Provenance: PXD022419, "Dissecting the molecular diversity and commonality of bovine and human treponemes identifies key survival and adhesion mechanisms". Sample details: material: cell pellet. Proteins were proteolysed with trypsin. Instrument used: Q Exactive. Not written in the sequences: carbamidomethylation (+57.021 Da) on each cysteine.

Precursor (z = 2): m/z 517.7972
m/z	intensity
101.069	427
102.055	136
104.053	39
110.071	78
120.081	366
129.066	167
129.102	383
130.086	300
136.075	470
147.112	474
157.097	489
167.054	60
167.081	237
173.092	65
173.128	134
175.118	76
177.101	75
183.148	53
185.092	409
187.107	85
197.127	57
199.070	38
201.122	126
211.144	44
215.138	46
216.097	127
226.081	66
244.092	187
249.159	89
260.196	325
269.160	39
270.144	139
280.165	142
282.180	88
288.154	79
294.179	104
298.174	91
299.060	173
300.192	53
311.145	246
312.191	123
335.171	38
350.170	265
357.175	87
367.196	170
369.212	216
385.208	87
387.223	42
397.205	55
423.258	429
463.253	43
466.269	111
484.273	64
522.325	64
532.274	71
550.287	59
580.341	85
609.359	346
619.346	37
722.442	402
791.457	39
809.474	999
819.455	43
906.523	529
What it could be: {"GAPSLSVYLK": "very strong"}
Monoisotopic mass: 1033.5808 Da
Matched intensity: 73%
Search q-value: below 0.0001
What each peak is: a2 101.069; b2 129.066; y1-H2O 129.102; y1-NH3 130.086; Imm-Y 136.075; y1 147.112; PS-CO internal 157.097; PS-H2O internal 167.081; SL-CO internal 173.128; PS internal 185.092; SV internal 187.107; SL internal 201.122; y2 260.196; SLS-H2O internal 270.144; PSL-H2O internal 280.165; LSV-H2O internal 282.180; SLS internal 288.154; PSL internal 298.174; LSV internal 300.192; SVY internal 350.170; APSL internal 369.212; PSLS internal 385.208; SLSV internal 387.223; y3 423.258; LSVY internal 463.253; PSLSV internal 484.273; y4 522.325; y5 609.359; y6 722.442; y7-H2O 791.457; y7 809.474; y8 906.523